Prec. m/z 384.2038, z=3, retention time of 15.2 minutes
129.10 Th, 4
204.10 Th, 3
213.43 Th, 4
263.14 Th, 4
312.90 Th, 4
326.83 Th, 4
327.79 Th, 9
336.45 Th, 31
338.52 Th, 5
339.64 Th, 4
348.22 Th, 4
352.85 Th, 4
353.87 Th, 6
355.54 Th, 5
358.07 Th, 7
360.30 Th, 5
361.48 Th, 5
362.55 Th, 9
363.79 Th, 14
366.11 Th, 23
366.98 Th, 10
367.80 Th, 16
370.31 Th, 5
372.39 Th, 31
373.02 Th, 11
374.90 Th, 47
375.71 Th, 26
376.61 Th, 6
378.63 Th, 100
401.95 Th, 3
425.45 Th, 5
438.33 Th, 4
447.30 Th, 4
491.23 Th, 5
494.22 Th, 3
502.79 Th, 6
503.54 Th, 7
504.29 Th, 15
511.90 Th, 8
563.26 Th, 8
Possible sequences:
1. KEHTTEHLR (prob. 90%)
Theoretical neutral mass: 1149.5891 Da; Share of listed intensity explained: 6%; Bonds covered: 3 of 8; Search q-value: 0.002; Source protein: Uncharacterized protein YqjD (yqjD, P64583); Residues: 3-11; Protein's organism: Escherichia coli; Measured neutral mass: 1149.590 Da; Cleavage: one end was not made by the enzyme; Residues whose order the peaks leave open: H3-E6, H7-R9
Annotation: 363.79 b6 2+, 447.30 y7 2+, 511.90 y8 2+

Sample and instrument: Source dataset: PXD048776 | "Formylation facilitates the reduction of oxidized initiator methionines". Taxon: Escherichia coli. Sample details: method: C18 nanoLC, Orbitrap Fusion Lumos, positive mode, DDA CID. Proteins were cut into peptides with trypsin. Frag. method: CID. MS2 resolution: low (0.5 m/z tolerance).